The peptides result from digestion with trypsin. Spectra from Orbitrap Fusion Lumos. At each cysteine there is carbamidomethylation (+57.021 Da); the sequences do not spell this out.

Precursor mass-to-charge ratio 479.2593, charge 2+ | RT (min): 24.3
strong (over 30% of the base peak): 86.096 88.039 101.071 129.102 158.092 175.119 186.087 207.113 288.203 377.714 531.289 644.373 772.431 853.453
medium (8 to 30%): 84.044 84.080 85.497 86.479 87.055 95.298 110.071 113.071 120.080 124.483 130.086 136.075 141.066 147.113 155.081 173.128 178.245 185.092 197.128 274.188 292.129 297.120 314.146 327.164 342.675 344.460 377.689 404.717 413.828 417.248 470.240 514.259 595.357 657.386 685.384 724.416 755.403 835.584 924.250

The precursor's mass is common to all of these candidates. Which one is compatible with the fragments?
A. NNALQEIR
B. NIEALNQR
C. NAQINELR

The answer is C. Matching the b and y ions to the spectrum gives 3 for A, 1 for B and 8 for C.

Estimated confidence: near certain, 99%
Marked peaks: 84.044: immonium E-18 | 86.096: immonium L/I | 87.055: a1 | 101.071: immonium Q | 158.092: a2 | 175.119: y1 | 186.087: b2 | 288.203: y2 | 297.120: b3-17 | 314.146: b3 | 377.714: y6-18^2+ | 417.248: y3 | 514.259: y4-17 | 531.289: y4 | 644.373: y5 | 755.403: y6-17 | 772.431: y6